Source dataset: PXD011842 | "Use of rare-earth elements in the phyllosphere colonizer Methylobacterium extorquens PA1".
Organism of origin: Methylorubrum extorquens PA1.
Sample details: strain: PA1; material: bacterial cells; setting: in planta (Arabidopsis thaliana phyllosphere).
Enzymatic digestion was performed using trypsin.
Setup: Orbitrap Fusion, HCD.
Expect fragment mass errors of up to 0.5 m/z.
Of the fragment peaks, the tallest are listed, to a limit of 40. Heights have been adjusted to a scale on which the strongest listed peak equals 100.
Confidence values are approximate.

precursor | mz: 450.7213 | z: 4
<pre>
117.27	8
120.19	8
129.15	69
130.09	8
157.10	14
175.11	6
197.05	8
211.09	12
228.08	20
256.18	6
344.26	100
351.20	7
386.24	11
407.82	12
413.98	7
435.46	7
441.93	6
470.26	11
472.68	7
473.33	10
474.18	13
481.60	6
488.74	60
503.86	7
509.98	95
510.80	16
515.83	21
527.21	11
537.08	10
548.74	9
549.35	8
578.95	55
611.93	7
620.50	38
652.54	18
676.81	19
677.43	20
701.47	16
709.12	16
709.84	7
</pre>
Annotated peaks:
- 129.15: a2
- 157.10: b2
- 175.11: y1
- 228.08: a3
- 256.18: b3
- 344.26: y6^2+
- 386.24: y10^3+
- 435.46: y11^3+
- 474.18: y4
- 481.60: y8^2+
- 515.83: y13^3+
- 578.95: y10^2+
- 652.54: y11^2+
- 709.12: y12^2+
Likeliest peptide: GVVQIM[Oxidation]HGC[Carbamidomethyl]DGRPTTR
P(correct): 99%
Theoretical neutral mass: 1798.8567 Da | Mass error: -0.3 ppm | Species: Methylorubrum extorquens | Observed mass: 1798.856 Da